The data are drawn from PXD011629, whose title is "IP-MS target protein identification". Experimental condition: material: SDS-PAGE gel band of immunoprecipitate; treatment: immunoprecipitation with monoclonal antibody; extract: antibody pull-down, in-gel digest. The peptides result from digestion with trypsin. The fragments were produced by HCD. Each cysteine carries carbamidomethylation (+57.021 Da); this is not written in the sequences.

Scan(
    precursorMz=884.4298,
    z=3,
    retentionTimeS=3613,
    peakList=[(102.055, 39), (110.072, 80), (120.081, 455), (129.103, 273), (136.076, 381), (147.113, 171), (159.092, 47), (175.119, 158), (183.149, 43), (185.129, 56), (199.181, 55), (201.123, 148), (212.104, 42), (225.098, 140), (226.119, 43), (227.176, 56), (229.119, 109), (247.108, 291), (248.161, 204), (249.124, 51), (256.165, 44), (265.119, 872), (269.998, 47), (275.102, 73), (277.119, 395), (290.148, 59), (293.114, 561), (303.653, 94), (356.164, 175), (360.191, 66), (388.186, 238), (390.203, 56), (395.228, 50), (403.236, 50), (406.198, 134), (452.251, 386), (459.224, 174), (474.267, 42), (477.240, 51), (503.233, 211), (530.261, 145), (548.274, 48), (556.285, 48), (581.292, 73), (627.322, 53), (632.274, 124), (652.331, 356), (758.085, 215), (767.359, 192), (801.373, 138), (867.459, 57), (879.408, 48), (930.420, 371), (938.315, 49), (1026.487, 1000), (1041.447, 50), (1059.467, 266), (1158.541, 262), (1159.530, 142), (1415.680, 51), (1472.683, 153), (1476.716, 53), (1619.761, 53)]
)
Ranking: {"EYIAAFLSHFGTGVVEYDAEGFTK": "confident"}
Mods: none | Chemical formula: C124H175N27O38 | Source protein: BRISC and BRCA1-A complex member 2 (BABAM2, Q9NXR7) | Observed mass: 2650.268 Da
What each peak is: 102.055 a1+; 110.072 imm. H; 120.081 imm. F; 129.103 y1-H2O+; 136.076 imm. Y; 147.113 y1+; 185.129 internal IA; 201.123 internal LS; 225.098 internal SH; 229.119 internal VE; 248.161 y2+; 249.124 internal FT; 256.165 internal IAA; 265.119 a2+; 275.102 b2-H2O+; 290.148 internal AAF; 293.114 b2+; 388.186 b3-H2O+; 395.228 y3+; 403.236 internal IAAF; 406.198 b3+; 452.251 y4+; 459.224 b4-H2O+; 477.240 b4+; 530.261 b5-H2O+; 548.274 b5+; 581.292 y5+; 652.331 y6+; 767.359 y7+; 801.373 y15-H2O++; 930.420 y8+; 1041.447 y9-H2O+; 1059.467 y9+; 1158.541 y10+; 1415.680 y13+; 1472.683 y14+; 1619.761 y15+